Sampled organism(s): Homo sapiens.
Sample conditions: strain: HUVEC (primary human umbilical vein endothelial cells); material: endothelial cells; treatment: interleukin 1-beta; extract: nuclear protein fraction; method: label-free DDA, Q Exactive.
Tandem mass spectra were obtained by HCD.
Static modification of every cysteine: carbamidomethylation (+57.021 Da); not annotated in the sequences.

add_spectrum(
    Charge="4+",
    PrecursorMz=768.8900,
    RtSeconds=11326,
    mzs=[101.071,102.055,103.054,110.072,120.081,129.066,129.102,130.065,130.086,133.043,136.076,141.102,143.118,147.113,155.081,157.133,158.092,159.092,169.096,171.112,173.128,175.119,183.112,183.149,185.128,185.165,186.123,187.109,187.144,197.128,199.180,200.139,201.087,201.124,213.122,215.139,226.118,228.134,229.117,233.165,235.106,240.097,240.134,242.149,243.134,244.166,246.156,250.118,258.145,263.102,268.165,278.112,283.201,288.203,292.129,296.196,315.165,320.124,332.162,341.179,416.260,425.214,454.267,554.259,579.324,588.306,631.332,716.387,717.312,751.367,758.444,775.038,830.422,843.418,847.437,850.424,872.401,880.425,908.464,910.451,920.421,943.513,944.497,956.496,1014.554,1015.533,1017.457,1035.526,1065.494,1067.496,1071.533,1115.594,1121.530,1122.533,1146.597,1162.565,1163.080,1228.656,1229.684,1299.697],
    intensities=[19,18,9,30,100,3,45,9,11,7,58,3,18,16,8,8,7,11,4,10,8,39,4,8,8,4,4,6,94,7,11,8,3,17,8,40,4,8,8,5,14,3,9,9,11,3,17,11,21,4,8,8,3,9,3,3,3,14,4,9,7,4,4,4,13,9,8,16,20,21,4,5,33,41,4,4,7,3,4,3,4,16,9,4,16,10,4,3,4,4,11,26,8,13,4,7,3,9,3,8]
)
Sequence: (+42.01)-LSGLLEWECKTDAVEALTALNHYQIR (prob. 45%) or LSGLLEWECK(+42.01)TDAVEALTALNHYQIR (prob. 45%)
Protein's organism: Homo sapiens
What each peak is, assuming the first: 175.119 is y(1); 288.203 is y(2); 416.260 is y(3); 579.324 is y(4); 716.387 is y(5); 830.422 is y(6); 943.513 is y(7); 1014.554 is y(8); 1115.594 is y(9); 1228.656 is y(10); 1299.697 is y(11); 243.134 is b(2); 158.092 is y(1)-NH3; 215.139 is a(2); 240.134 is int(SGL-H2O); 258.145 is int(SGL); 101.071 is immonium Q; 102.055 is immonium E; 110.072 is immonium H; 133.043 is immonium C(cam); 136.076 is immonium Y; 159.092 is immonium W